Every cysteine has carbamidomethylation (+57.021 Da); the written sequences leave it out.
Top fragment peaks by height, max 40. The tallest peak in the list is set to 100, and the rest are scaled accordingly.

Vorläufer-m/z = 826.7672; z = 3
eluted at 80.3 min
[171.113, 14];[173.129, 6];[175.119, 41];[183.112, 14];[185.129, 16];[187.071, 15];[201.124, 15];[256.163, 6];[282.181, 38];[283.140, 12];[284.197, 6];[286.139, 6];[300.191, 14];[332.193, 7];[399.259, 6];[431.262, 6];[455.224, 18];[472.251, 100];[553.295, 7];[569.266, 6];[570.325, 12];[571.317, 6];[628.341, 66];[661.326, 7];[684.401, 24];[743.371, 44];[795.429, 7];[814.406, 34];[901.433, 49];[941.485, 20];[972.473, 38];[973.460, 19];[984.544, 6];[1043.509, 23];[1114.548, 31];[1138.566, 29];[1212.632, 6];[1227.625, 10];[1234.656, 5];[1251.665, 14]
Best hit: VTVVGNPANTNALIAAASADGVPAER
How sure: 0.99
Elemental formula: C105H176N32O37
Monoisotopic mass: 2477.2874 Da
Error: -3.1 ppm
Explained intensity: 80%
Observed mass: 2477.280 Da
Labelled peaks: [(175.119, "y1"), (472.251, "y4"), (571.317, "y5"), (628.341, "y6"), (743.371, "y7"), (814.406, "y8"), (901.433, "y9"), (972.473, "y10"), (1043.509, "y11"), (1114.548, "y12"), (1227.625, "y13"), (201.124, "b2"), (300.191, "b3"), (399.259, "b4"), (570.325, "b6"), (1251.665, "b13"), (455.224, "y4-17"), (183.112, "b2-18"), (282.181, "b3-18"), (553.295, "b6-17"), (173.129, "a2"), (185.129, "int. AL"), (187.071, "int. AD"), (256.163, "int. VVG"), (283.140, "int. NPA"), (569.266, "int. PANTNA")]

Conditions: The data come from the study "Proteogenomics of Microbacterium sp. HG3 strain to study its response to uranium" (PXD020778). The sample was obtained from Microbacterium sp. The study examines the proteome of Microbacterium sp. HG3 exposed to 10 µM uranyl nitrate compared with unexposed control cultures. Samples were taken 30 min, 4 h and 24 h after exposure, and spectra were searched against a protein database derived from the strain's complete genome. Digestion enzyme: trypsin. Measured on Q Exactive HF.